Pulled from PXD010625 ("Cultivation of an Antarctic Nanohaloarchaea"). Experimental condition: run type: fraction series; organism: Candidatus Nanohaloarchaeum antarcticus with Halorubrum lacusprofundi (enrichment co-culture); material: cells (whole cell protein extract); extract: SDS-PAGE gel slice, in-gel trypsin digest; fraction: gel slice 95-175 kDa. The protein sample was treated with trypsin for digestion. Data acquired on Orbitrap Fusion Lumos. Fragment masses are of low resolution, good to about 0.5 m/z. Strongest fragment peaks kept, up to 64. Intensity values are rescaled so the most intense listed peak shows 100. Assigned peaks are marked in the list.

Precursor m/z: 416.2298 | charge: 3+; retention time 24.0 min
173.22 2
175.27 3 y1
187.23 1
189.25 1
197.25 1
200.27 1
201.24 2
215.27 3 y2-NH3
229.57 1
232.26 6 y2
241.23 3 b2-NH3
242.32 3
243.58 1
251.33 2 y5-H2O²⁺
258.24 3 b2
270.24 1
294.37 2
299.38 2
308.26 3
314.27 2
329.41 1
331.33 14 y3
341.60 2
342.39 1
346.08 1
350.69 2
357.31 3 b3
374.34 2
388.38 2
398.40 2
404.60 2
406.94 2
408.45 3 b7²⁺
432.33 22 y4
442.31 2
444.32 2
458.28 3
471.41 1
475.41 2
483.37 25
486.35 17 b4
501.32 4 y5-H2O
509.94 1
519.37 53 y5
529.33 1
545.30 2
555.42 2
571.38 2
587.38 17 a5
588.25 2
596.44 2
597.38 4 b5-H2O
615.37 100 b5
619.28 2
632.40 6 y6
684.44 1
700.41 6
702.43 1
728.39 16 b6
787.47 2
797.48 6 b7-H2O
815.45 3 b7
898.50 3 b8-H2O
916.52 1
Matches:
1. TRVEEISTVGR (confidence 99%)
Modified residues: none; Formula: C51H91N17O19; Mass error: -0.1 ppm; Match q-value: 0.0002; Neutral mass: 1245.668 Da; Order not fixed by the main ion series: T1-R2